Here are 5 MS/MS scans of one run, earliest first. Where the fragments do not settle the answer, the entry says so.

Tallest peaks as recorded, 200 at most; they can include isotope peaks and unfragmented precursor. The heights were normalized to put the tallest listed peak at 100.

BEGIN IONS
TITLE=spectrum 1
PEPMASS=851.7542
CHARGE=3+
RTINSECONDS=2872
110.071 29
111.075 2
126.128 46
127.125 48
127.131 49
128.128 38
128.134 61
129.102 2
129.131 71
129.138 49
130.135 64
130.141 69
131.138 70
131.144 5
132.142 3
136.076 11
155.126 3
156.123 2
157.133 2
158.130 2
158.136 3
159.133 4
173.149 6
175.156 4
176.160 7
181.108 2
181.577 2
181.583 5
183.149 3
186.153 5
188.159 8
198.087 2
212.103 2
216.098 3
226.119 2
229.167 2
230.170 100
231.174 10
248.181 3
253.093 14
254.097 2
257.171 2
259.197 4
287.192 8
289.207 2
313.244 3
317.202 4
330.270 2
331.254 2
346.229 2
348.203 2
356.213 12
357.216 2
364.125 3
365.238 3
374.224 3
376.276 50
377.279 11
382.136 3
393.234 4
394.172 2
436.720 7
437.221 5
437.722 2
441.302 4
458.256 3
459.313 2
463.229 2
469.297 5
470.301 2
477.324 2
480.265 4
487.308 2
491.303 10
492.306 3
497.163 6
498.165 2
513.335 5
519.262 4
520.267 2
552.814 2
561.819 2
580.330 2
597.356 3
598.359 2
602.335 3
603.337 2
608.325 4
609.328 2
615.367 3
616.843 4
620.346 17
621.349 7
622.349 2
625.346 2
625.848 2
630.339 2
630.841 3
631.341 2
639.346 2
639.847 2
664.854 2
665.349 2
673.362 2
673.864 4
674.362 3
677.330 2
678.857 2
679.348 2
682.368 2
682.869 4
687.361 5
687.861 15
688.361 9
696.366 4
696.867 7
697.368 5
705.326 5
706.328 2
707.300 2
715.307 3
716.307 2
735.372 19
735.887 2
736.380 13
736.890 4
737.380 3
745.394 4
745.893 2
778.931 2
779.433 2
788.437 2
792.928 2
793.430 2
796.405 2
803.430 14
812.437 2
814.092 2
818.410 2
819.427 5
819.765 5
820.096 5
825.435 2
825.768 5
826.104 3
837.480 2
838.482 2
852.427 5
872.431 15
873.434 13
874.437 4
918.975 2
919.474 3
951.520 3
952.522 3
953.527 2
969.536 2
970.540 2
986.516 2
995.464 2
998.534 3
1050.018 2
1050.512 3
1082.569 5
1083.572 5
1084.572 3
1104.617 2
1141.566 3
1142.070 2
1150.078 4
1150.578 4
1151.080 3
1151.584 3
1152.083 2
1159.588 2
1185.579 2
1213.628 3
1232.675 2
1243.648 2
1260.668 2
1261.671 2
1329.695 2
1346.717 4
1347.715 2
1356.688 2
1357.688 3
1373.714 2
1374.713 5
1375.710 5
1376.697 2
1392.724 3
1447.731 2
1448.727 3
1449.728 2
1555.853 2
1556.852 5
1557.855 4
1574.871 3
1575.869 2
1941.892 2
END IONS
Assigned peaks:
  376.276 y1 +K(tmt)
  491.303 y2 +D
  620.346 y3 +E
  735.372 y4 +D
  872.431 y5 +H
  436.720 y5^2
  1082.569 y7 +PI
  287.192 b1 +(tmt)-G
  374.224 b2 +S
  487.308 b3 +I
  615.367 b4 +Q
  602.335 y3-H2O
  356.213 b2-H2O
  469.297 b3-H2O
  597.356 b4-H2O
  630.339 b9-H3PO4^2
  1373.714 b10-H3PO4
  687.361 b10-H3PO4^2
  735.887 b11-H3PO4^2
  259.197 a1
  346.229 a2
  459.313 a3
  348.203 int. PIH
  364.125 int. HDE-H2O
  382.136 int. HDE
  463.229 int. PIHD
  497.163 int. HDED
  707.300 int. PIHDED
  110.071 immonium H
  136.076 immonium Y
  230.170 whole tag
  126.128 reporter
  127.125 reporter
  127.131 reporter
  128.128 reporter
  128.134 reporter
  129.131 reporter
  129.138 reporter
  130.135 reporter
  130.141 reporter
  131.138 reporter
  131.144 reporter
  111.075 immonium H+i
  132.142 reporter+i
  231.174 whole tag+i
  357.216 b2-H2O+i
  377.279 y1+i
  437.221 y5^2+i
  437.722 y5^2+2i
  470.301 b3-H2O+i
  492.306 y2+i
  498.165 int. HDED+i
  598.359 b4-H2O+i
  603.337 y3-H2O+i
  621.349 y3+i
  622.349 y3+2i
  630.841 b9-H3PO4^2+i
  631.341 b9-H3PO4^2+2i
  736.380 y4+i
  737.380 y4+2i
  873.434 y5+i
  874.437 y5+2i
  1083.572 y7+i
  1084.572 y7+2i
Top hit: (tmt)-GSIQRT(ph)NYQNPIHDEDK(tmt) [0.95]
Formula: C100[13C]8H172N29[15N]2O38P; Theoretical neutral mass: 2552.2426 Da; Explained intensity: 70%; From protein: Alpha/beta-hydrolase, putative (PF3D7_1328500, A0A5K1K859); Position in protein: 868-884

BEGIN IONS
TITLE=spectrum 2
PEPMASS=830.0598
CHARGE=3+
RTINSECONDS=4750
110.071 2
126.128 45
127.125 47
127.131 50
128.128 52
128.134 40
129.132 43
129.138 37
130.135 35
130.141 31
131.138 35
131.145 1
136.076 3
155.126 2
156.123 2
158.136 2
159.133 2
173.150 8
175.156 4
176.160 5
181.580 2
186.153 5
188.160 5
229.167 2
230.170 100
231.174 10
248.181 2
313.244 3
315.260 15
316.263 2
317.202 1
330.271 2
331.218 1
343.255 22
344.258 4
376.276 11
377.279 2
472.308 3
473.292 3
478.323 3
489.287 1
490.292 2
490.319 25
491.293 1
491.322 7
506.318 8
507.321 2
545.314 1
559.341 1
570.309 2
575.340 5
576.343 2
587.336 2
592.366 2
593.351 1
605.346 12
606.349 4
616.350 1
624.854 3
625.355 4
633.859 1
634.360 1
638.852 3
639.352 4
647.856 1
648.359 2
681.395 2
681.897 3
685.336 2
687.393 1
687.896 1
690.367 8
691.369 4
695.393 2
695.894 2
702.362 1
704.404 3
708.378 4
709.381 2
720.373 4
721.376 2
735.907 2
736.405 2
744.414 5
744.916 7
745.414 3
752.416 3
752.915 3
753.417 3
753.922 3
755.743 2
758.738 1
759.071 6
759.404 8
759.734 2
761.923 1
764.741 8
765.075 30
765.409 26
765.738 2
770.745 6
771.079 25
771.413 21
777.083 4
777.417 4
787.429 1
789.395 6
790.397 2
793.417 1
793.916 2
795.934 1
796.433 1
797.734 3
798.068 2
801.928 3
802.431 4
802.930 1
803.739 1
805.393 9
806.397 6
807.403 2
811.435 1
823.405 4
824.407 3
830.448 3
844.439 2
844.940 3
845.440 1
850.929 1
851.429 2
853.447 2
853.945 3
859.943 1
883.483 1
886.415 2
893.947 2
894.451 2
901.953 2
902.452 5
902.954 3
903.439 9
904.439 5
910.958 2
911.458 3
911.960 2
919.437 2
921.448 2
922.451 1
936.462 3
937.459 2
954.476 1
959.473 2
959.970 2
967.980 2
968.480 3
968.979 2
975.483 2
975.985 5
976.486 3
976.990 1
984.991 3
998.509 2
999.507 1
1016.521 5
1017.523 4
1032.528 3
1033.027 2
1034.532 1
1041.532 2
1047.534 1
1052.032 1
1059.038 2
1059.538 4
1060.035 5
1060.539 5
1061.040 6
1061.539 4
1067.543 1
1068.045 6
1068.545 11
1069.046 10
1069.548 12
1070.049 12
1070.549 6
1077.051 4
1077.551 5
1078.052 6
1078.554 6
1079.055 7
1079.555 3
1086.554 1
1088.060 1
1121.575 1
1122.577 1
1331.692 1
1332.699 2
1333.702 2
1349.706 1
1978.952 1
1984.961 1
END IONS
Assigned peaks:
  376.276 y1 +K(tmt)
  490.319 y2 +N
  605.346 y3 +D
  720.373 y4 +D
  343.255 b1 +(tmt)-L
  506.318 b2 +Y
  472.308 y2-H2O
  473.292 y2-NH3
  587.336 y3-H2O
  702.362 y4-H2O
  789.395 y5-H3PO4
  903.439 y6-H3PO4
  1016.521 y7-H3PO4
  687.393 y8-H3PO4^2
  744.414 y9-H3PO4^2
  801.928 y10-H3PO4^2
  575.340 b3-H3PO4
  690.367 b4-H3PO4
  805.393 b5-H3PO4
  919.437 b6-H3PO4
  638.852 b7-H3PO4^2
  695.393 b8-H3PO4^2
  752.416 b9-H3PO4^2
  315.260 a1
  478.323 a2
  136.076 immonium Y
  230.170 whole tag
  126.128 reporter
  127.125 reporter
  127.131 reporter
  128.128 reporter
  128.134 reporter
  129.132 reporter
  129.138 reporter
  130.135 reporter
  130.141 reporter
  131.138 reporter
  131.145 reporter
  231.174 whole tag+i
  316.263 a1+i
  344.258 b1+i
  377.279 y1+i
  491.322 y2+i
  507.321 b2+i
  576.343 b3-H3PO4+i
  606.349 y3+i
  639.352 b7-H3PO4^2+i
  687.896 y8-H3PO4^2+i
  691.369 b4-H3PO4+i
  695.894 b8-H3PO4^2+i
  721.376 y4+i
  744.916 y9-H3PO4^2+i
  745.414 y9-H3PO4^2+2i
  752.915 b9-H3PO4^2+i
  753.417 b9-H3PO4^2+2i
  753.922 b9-H3PO4^2+3i
  790.397 y5-H3PO4+i
  802.431 y10-H3PO4^2+i
  802.930 y10-H3PO4^2+2i
  806.397 b5-H3PO4+i
  807.403 b5-H3PO4+2i
  904.439 y6-H3PO4+i
  1017.523 y7-H3PO4+i
Top hit: (tmt)-LYS(ph)DDNK(tmt)LNS(ph)DDNK(tmt) [0.99]
Formula: C91[13C]12H167N22[15N]3O41P2; Theoretical neutral mass: 2487.1540 Da; Explained intensity: 62%; From protein: LisH domain-containing protein, putative (PF3D7_1303400, Q8IET1); Position in protein: 601-614

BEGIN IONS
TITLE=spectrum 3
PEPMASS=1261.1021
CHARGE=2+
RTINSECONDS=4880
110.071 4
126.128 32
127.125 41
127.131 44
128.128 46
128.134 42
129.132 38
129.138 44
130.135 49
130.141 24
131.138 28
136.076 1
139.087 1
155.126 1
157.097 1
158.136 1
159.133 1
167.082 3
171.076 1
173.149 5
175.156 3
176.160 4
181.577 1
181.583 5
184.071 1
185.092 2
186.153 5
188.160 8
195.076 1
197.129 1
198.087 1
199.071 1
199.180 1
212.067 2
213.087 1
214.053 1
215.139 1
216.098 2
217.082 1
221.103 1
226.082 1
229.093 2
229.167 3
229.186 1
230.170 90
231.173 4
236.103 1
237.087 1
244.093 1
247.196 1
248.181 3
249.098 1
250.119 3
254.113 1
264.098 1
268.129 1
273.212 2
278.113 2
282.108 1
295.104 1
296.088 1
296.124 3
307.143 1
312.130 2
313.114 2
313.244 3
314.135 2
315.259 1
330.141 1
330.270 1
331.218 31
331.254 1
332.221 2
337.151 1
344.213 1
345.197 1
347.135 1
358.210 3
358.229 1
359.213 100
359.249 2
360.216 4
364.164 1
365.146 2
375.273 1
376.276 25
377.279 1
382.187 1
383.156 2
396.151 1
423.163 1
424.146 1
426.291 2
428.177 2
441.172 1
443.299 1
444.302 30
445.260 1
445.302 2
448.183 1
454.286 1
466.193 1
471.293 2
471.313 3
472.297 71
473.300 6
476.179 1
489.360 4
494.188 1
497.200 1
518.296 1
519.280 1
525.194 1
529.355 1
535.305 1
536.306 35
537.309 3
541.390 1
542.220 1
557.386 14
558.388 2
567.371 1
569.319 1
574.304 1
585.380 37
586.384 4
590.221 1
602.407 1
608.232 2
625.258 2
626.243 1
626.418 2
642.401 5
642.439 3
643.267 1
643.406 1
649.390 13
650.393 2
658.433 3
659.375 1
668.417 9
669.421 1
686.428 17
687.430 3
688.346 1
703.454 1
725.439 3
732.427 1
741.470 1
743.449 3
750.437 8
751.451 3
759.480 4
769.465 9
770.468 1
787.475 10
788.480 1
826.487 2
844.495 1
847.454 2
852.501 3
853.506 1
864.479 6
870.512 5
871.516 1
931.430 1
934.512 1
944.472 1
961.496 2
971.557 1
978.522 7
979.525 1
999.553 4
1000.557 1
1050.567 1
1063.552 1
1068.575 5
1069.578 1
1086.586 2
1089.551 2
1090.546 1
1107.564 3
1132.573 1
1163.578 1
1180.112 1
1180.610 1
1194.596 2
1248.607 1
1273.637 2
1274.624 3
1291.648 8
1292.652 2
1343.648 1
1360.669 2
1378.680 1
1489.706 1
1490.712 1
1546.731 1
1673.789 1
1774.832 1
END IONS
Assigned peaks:
  376.276 y1 +K(tmt)
  536.306 y2 +C(cam)
  649.390 y3 +I
  750.437 y4 +T
  864.479 y5 +N
  978.522 y6 +N
  1107.564 y7 +E
  1194.596 y8 +S
  1291.648 y9 +P
  359.213 b1 +(tmt)-E
  472.297 b2 +I
  585.380 b3 +I
  686.428 b4 +T
  787.475 b5 +T
  934.512 b6 +M(ox)
  1063.552 b7 +E
  359.249 y1-NH3
  518.296 y2-H2O
  519.280 y2-NH3
  732.427 y4-H2O
  847.454 y5-NH3
  961.496 y6-NH3
  1089.551 y7-H2O
  1273.637 y9-H2O
  1274.624 y9-NH3
  1360.669 y10-H3PO4
  1489.706 y11-H3PO4
  454.286 b2-H2O
  567.371 b3-H2O
  668.417 b4-H2O
  769.465 b5-H2O
  870.512 b6-CH4SO
  999.553 b7-CH4SO
  1132.573 b8-H3PO4
  1673.789 b13-H3PO4
  1774.832 b14-H3PO4
  331.218 a1
  444.302 a2
  557.386 a3
  658.433 a4
  759.480 a5
  157.097 int. PS-CO
  167.082 int. PS-H2O
  185.092 int. PS
  197.129 int. IT-H2O
  198.087 int. NT-H2O
  199.071 int. SE-H2O
  215.139 int. IT
  216.098 int. NT
  217.082 int. SE
  226.082 int. EN-H2O
  229.093 int. NN
  244.093 int. EN
  296.124 int. PSE-H2O
  312.130 int. NNT-H2O
  314.135 int. PSE
  330.141 int. NNT
  428.177 int. PSEN
  542.220 int. PSENN
  643.267 int. PSENNT
  230.170 whole tag
  126.128 reporter
  127.125 reporter
  127.131 reporter
  128.128 reporter
  128.134 reporter
  129.132 reporter
  129.138 reporter
  130.135 reporter
  130.141 reporter
  131.138 reporter
  231.173 whole tag+i
  332.221 a1+i
  360.216 b1+i
  377.279 y1+i
  445.302 a2+i
  473.300 b2+i
  537.309 y2+i
  558.388 a3+i
  586.384 b3+i
  650.393 y3+i
  669.421 b4-H2O+i
  687.430 b4+i
  770.468 b5-H2O+i
  788.480 b5+i
  871.516 b6-CH4SO+i
  979.525 y6+i
  1000.557 b7-CH4SO+i
  1090.546 y7-H2O+i
  1292.652 y9+i
  1490.712 y11-H3PO4+i
Top hit: (tmt)-EIITTM(ox)ES(ph)PSENNTIC(cam)K(tmt) [0.95]
Formula: C96[13C]8H176N23[15N]2O40PS2; Theoretical neutral mass: 2520.1895 Da; Explained intensity: 85%; From protein: Uncharacterized protein (PF3D7_1237500, Q8I548); Position in protein: 774-790

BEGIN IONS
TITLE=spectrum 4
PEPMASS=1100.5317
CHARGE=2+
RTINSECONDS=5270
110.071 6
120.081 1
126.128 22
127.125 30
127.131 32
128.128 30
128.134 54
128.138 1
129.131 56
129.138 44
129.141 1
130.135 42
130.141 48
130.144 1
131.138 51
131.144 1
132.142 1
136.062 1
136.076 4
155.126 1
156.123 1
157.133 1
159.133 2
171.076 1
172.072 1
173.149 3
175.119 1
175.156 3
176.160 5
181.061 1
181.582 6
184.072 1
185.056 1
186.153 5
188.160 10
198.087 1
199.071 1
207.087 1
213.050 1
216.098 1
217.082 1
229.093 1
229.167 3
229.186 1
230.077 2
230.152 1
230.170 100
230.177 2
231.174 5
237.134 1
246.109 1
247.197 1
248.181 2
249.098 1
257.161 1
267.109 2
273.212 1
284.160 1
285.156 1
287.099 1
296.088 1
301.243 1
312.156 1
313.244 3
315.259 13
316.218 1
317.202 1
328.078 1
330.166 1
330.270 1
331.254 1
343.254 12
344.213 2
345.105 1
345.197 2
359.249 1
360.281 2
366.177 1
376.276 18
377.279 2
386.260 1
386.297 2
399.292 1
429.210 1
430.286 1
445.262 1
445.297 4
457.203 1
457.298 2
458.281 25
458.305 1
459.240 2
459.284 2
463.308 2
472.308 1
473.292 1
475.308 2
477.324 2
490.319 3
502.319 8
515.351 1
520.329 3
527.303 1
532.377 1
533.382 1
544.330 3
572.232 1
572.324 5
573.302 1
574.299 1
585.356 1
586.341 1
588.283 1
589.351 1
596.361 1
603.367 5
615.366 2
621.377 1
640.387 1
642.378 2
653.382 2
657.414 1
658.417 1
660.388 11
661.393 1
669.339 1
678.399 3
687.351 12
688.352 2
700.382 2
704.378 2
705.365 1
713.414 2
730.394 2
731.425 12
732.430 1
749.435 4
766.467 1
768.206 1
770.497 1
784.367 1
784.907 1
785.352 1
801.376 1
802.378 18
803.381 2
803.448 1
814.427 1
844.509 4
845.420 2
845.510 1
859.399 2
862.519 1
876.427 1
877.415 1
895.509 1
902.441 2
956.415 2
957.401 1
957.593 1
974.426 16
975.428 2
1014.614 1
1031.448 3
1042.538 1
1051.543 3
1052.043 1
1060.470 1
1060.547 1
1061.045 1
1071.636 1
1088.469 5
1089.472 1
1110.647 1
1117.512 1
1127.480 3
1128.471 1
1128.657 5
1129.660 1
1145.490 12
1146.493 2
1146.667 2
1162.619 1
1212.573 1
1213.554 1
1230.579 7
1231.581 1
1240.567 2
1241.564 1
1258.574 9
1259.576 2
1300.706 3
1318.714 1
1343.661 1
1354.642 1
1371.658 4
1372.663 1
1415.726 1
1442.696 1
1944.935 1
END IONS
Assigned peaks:
  376.276 y1 +K(tmt)
  463.308 y2 +S
  520.329 y3 +G
  343.254 b1 +(tmt)-I
  458.281 b2 +D
  572.324 b3 +N
  687.351 b4 +D
  802.378 b5 +D
  859.399 b6 +G
  974.426 b7 +D
  1031.448 b8 +G
  1088.469 b9 +G
  1145.490 b10 +G
  1258.574 b11 +L
  1371.658 b12 +I
  1442.696 b13 +A
  359.249 y1-NH3
  445.297 y2-H2O
  502.319 y3-H2O
  603.367 y4-H3PO4
  660.388 y5-H3PO4
  731.425 y6-H3PO4
  844.509 y7-H3PO4
  957.593 y8-H3PO4
  1014.614 y9-H3PO4
  1071.636 y10-H3PO4
  1128.657 y11-H3PO4
  1300.706 y13-H3PO4
  1415.726 y14-H3PO4
  669.339 b4-H2O
  784.367 b5-H2O
  785.352 b5-NH3
  956.415 b7-H2O
  957.401 b7-NH3
  1127.480 b10-H2O
  1240.567 b11-H2O
  1354.642 b12-NH3
  315.259 a1
  430.286 a2
  544.330 a3
  1060.470 a9
  1230.579 a11
  1343.661 a12
  1051.543 precursor-H3PO4^2
  172.072 int. GGG
  230.077 int. DN
  285.156 int. GGGL
  287.099 int. GDGG
  345.105 int. DND
  230.170 whole tag
  126.128 reporter
  127.125 reporter
  127.131 reporter
  128.128 reporter
  128.134 reporter
  128.138 reporter
  129.131 reporter
  129.138 reporter
  129.141 reporter
  130.135 reporter
  130.141 reporter
  130.144 reporter
  131.138 reporter
  131.144 reporter
  132.142 reporter+i
  231.174 whole tag+i
  377.279 y1+i
  459.284 b2+i
  661.393 y5-H3PO4+i
  688.352 b4+i
  732.430 y6-H3PO4+i
  803.381 b5+i
  845.510 y7-H3PO4+i
  975.428 b7+i
  1052.043 precursor-H3PO4^2+i
  1089.472 b9+i
  1129.660 y11-H3PO4+i
  1146.493 b10+i
  1231.581 a11+i
  1241.564 b11-H2O+i
  1259.576 b11+i
  1372.663 b12+i
Top hit: (tmt)-IDNDDGDGGGLIAGT(ph)GSK(tmt) [0.80]; else (tmt)-IDNDDGDGGGLIAGTGS(ph)K(tmt) [0.20]
The doubt is over which residue is modified.
From protein: Splicing factor 1 (PF3D7_1321700, Q8IE99); Position in protein: 703-720

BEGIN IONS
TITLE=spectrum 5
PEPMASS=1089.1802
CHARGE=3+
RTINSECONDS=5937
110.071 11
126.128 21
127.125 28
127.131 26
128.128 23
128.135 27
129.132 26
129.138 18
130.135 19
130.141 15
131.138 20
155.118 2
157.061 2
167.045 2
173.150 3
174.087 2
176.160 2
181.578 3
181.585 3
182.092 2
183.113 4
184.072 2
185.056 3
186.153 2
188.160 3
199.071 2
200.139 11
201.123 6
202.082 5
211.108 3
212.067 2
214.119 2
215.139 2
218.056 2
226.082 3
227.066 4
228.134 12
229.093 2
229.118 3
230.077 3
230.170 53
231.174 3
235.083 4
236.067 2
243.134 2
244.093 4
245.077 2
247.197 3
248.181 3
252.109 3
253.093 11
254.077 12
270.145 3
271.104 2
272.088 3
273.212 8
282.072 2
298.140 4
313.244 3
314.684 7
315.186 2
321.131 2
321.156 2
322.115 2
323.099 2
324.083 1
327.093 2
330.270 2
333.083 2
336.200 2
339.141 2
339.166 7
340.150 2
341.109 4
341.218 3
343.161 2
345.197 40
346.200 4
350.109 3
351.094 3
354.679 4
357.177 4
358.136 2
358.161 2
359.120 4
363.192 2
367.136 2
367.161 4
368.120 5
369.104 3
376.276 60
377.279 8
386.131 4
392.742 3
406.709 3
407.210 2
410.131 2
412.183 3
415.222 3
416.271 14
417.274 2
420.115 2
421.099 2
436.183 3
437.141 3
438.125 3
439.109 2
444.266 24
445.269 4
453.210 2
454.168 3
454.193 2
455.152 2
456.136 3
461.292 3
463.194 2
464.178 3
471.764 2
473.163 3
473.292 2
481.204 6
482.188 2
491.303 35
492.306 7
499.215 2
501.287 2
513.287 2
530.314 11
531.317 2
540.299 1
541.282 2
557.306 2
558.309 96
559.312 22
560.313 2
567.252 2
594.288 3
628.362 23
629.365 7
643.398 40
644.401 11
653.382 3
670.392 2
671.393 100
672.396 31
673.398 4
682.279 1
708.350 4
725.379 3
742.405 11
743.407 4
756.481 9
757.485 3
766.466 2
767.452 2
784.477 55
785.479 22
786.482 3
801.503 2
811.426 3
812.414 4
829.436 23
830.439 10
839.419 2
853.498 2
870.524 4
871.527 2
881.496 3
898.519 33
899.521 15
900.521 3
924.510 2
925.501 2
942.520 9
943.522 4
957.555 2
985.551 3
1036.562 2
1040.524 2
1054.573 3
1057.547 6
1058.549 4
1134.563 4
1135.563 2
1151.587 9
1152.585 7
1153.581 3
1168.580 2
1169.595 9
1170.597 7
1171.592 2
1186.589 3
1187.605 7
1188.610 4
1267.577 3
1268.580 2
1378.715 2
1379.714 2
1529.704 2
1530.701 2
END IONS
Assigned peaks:
  376.276 y1 +K(tmt)
  491.303 y2 +D
  628.362 y3 +H
  314.684 y3^2
  742.405 y4 +N
  829.436 y5 +S
  415.222 y5^2
  942.520 y6 +I
  471.764 y6^2
  1057.547 y7 +D
  1186.589 y8 +E
  1529.704 y11 +DNN
  345.197 b1 +(tmt)-D
  444.266 b2 +V
  558.309 b3 +N
  671.393 b4 +L
  784.477 b5 +I
  898.519 b6 +N
  985.551 b7 +S
  1267.577 b9 +S(ph)D
  473.292 y2-H2O
  725.379 y4-NH3
  363.192 y4-NH3^2
  811.426 y5-H2O
  812.414 y5-NH3
  406.709 y5-NH3^2
  924.510 y6-H2O
  925.501 y6-NH3
  1040.524 y7-NH3
  1168.580 y8-H2O
  540.299 b3-H2O
  541.282 b3-NH3
  653.382 b4-H2O
  766.466 b5-H2O
  767.452 b5-NH3
  881.496 b6-NH3
  1054.573 b8-H3PO4
  1169.595 b9-H3PO4
  416.271 a2
  530.314 a3
  643.398 a4
  756.481 a5
  870.524 a6
  957.555 a7
  174.087 int. NS-CO
  183.113 int. IS-H2O
  184.072 int. NS-H2O
  200.139 int. NL-CO
  201.123 int. IS
  202.082 int. NS
  214.119 int. VN
  215.139 int. LE-CO
  226.082 int. NE-H2O
  227.066 int. ED-H2O
  228.134 int. NL
  229.093 int. NN
  229.118 int. DI
  230.077 int. DN
  243.134 int. LE
  244.093 int. NE
  245.077 int. ED
  252.109 int. NH
  253.093 int. HD
  321.131 int. SNH-H2O
  339.141 int. SNH
  339.166 int. NLE-H2O
  340.150 int. LED-H2O
  341.109 int. EDN-H2O
  341.218 int. NLI
  343.161 int. DIN
  357.177 int. NLE
  358.136 int. NNE
  358.161 int. LED
  359.120 int. EDN
  367.136 int. NHD
  454.168 int. SNHD
  473.163 int. EDNN
  110.071 immonium H
  230.170 whole tag
  126.128 reporter
  127.125 reporter
  127.131 reporter
  128.128 reporter
  128.135 reporter
  129.132 reporter
  129.138 reporter
  130.135 reporter
  130.141 reporter
  131.138 reporter
  231.174 whole tag+i
  315.186 y3^2+i
  346.200 b1+i
  377.279 y1+i
  407.210 y5-NH3^2+i
  417.274 a2+i
  445.269 b2+i
  492.306 y2+i
  531.317 a3+i
  559.312 b3+i
  560.313 b3+2i
  629.365 y3+i
  644.401 a4+i
  672.396 b4+i
  673.398 b4+2i
  743.407 y4+i
  757.485 a5+i
  785.479 b5+i
  786.482 b5+2i
  830.439 y5+i
  871.527 a6+i
  899.521 b6+i
  900.521 b6+2i
  943.522 y6+i
  1058.549 y7+i
  1170.597 b9-H3PO4+i
  1171.592 b9-H3PO4+2i
  1268.580 b9+i
  1530.701 y11+i
Top hit: (tmt)-DVNLINSS(ph)DINLEDNNEDISNHDK(tmt) [0.95]
Formula: C126[13C]8H216N35[15N]2O55P; Theoretical neutral mass: 3264.5189 Da; Explained intensity: 84%; From protein: Uncharacterized protein (PF3D7_0807600, C0H4S8); Position in protein: 414-437

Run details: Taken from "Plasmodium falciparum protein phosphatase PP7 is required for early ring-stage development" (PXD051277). Sample: Plasmodium falciparum 3D7. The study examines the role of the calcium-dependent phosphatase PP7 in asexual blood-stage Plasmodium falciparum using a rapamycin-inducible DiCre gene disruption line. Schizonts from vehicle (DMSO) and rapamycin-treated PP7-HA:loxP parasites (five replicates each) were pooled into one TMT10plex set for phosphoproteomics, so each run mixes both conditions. Recorded for this sample: strain: 3D7 DiCre PP7-HA:loxP; material: schizonts (saponin-lysed parasite pellet); medium: RPMI 1640 with Albumax II in human erythrocytes; extract: SMOAC phosphopeptide enrichment, basic reversed-phase fractionation; tmt channels: vehicle (DMSO) vs rapamycin-induced PP7 disruption, 5 each; fraction: fraction 4. The protease here was trypsin. Acquired on Orbitrap Eclipse with HCD.